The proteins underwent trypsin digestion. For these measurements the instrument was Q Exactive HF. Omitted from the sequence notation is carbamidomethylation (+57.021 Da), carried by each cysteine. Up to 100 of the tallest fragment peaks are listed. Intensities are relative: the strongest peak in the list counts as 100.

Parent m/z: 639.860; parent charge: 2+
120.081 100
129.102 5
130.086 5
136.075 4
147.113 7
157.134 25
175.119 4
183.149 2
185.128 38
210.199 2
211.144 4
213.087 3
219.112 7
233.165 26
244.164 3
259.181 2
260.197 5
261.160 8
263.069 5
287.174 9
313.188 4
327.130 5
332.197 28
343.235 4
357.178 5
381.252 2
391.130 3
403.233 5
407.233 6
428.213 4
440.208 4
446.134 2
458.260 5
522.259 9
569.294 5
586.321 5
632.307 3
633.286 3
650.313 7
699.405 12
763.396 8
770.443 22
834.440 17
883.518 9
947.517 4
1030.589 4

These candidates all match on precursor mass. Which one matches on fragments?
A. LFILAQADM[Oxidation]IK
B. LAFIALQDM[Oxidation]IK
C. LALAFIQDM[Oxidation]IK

Result: B, LAFIALQDM[Oxidation]IK.

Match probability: 0.99
Peak annotations:
| m/z | ion |
|---|---|
| 120.081 | imm(F) |
| 185.128 | b2 |
| 332.197 | b3 |
| 233.165 | internal FI-CO |
| 157.134 | a2 |
| 770.443 | y7-CH4SO |
| 834.440 | y7 |
| 699.405 | y6-CH4SO |
| 522.259 | y4 |
| 261.160 | internal FI |
| 763.396 | y6 |
| 650.313 | y5 |
| 147.113 | y1 |
| 219.112 | internal AF |
| 407.233 | y3 |
| 403.233 | internal AFIA |
| 129.102 | y1-H2O |
| 357.178 | internal LQD |
| 263.069 | internal DM[Oxidation] |
| 260.197 | y2 |
| 130.086 | y1-NH3 |
| 586.321 | y5-CH4SO |
| 458.260 | y4-CH4SO |
| 313.188 | internal ALQ |
| 343.235 | y3-CH4SO |
| 428.213 | internal ALQD |
| 1030.589 | y9-CH4SO |
| 947.517 | y8 |
| 633.286 | y5-NH3 |
| 391.130 | internal QDM[Oxidation] |
| 632.307 | y5-H2O |